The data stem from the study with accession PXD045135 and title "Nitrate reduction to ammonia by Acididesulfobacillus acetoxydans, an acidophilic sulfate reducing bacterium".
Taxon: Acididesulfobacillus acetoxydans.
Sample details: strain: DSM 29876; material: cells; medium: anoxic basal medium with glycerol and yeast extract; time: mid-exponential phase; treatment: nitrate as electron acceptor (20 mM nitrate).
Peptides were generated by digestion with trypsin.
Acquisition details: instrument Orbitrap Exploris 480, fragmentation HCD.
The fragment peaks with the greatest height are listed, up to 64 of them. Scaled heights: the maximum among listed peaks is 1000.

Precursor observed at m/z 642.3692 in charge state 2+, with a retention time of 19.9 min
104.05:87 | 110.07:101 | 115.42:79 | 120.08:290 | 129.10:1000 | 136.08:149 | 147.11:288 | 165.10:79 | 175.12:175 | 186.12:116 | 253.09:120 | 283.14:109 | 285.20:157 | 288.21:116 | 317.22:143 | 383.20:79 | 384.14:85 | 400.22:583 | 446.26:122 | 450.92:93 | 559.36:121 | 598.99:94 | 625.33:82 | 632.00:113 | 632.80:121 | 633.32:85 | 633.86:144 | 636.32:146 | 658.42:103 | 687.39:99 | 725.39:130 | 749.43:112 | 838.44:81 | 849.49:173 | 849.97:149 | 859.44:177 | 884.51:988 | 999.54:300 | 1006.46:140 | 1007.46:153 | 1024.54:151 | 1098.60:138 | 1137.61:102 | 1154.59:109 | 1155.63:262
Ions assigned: 147.11 is y1; 317.22 is y3; 446.26 is y4; 559.36 is y5; 658.42 is y6; 884.51 is y8; 999.54 is y9; 1098.60 is y10; 1155.63 is y11; 186.12 is b2; 285.20 is b3; 400.22 is b4; 725.39 is b7; 1024.54 is b10; 1137.61 is b11; 129.10 is y1-H2O; 633.86 is p-NH3++; 625.33 is int. PEVIEG
Interpretation: KGVDPEVIEGLK - almost certain
Mods: none
Calculated mass: 1282.7133 Da
Precursor neutral mass: 1282.724 Da
Stretches of unproven order: P5-E6